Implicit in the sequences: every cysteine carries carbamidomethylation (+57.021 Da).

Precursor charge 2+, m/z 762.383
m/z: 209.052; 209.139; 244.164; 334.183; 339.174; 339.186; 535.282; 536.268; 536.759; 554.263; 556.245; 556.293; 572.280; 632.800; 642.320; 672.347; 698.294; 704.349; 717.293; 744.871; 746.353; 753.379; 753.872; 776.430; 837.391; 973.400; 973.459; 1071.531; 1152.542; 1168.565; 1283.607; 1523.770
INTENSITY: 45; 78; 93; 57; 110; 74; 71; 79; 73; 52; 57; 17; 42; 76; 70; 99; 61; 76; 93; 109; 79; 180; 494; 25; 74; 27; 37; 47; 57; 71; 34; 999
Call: QINPHVNEGYQPK - 90%
Elemental formula: C67H102N20O21
Calculated mass: 1522.7528 Da
Backbone bonds with an ion: 5 of 12
Protein match: Aldo/keto reductase (BKM63_13435, A0A1J7CPD4)
Precursor neutral mass: 1522.751 Da
Order not fixed by the main ion series: Q1-N3, H5-G9, P12-K13
Annotation: prec-NH3 2+ (753.87), prec-H2O 2+ (753.38), b6-NH3 (672.35), y2 (244.16), y9 2+ (536.27), y11-H2O 2+ (632.80), y4 (535.28), y10 (1168.57), b10 (1152.54), y9 (1071.53)

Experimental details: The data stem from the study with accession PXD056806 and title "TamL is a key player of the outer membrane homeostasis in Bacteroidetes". The sample originates from Flavobacterium johnsoniae. Experimental condition: medium: CYE medium. Enzyme used for proteolysis: trypsin. Measurements were performed with timsTOF Pro as the instrument.